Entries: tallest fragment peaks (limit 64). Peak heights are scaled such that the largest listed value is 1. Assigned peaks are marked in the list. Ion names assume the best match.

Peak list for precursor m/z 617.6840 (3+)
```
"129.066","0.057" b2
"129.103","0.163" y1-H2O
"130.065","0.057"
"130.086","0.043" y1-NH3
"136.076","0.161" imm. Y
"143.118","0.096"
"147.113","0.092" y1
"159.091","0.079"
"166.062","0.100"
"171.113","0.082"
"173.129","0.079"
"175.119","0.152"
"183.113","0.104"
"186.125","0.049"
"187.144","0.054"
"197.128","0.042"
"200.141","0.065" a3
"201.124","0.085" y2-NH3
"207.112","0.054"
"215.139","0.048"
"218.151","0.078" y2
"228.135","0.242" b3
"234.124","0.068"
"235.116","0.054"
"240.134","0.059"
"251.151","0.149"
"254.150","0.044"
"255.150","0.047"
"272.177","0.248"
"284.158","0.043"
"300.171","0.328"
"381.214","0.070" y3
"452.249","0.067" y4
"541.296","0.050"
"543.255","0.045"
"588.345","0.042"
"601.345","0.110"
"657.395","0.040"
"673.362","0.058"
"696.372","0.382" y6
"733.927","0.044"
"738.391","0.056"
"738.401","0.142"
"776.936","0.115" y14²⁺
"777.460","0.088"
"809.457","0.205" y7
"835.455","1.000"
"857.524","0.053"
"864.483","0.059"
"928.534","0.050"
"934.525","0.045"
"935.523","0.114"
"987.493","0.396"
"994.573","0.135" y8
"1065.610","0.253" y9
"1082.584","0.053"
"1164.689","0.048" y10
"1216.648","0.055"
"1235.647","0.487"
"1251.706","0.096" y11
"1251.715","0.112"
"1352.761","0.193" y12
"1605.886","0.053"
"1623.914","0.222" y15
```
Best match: GAVASLTSVAK(+57.02)LPFAYAK [fairly high, 90%]
Elemental formula: C86H139N21O24; Monoisotopic mass: 1850.0302 Da; Share of listed intensity explained: 35%; Bonds covered: 14 of 17; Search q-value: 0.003; Order taken from the database: G1-A2, S5-L6, P13-F14

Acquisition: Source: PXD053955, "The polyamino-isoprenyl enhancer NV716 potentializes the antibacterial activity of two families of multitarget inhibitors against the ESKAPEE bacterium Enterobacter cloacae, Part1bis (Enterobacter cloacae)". The sample analysed here came from Enterobacter cloacae. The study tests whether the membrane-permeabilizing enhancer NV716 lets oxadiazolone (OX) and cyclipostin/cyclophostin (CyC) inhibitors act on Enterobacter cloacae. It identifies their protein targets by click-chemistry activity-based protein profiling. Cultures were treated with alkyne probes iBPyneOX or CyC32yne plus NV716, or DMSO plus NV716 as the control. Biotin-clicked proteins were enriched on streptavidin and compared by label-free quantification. Sample conditions: strain: ATCC 23355; material: cell lysate; extract: streptavidin enrichment of click-labelled proteins. Proteolysis: trypsin. These spectra were measured on Q Exactive Plus. Where isotope peaks gave a fragment's charge, it was converted to its singly charged m/z.